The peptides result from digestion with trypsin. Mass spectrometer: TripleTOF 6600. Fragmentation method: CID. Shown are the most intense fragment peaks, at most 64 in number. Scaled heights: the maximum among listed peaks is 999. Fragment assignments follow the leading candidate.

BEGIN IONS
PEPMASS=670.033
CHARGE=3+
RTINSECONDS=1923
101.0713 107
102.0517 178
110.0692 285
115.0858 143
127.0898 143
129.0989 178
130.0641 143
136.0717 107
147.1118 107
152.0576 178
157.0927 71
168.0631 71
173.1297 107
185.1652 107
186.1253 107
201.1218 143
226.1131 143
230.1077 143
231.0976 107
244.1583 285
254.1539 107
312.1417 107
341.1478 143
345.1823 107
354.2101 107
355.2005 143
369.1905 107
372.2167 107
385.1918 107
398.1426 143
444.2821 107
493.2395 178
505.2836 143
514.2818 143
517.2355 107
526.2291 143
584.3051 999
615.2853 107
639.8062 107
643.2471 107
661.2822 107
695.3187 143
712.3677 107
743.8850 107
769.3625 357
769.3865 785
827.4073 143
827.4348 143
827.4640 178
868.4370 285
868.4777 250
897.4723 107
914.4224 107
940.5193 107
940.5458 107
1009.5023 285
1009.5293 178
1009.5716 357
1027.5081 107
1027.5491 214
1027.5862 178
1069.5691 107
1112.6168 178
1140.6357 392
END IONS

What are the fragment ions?
Q immonium 101.07
y1 147.11
internal QPD 341.15
y3-H2O 354.21
y3-NH3 355.20
y3 372.22
y7++ 385.19
b9-H2O++ 505.28
b9++ 514.28
y5 584.31
y6 712.37
y7 769.39
b7 827.43
y8 868.44
b8 940.52
b9-H2O 1009.53
b9 1027.55
b10 1140.64

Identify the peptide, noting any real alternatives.
INNRVTELSLVGQPDQPK
Reliability: 0.99
Lower-ranked matches: n/a

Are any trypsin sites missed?
Missed after R4; count 1.

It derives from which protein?
Leucine-rich repeat-containing N-terminal plant-type domain-containing protein (G4B88_026661, A0A7J6DNR7), residues 1773 to 1790 (other genes whose proteins hold it: 3).

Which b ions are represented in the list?
b7, b8, b9 and b10.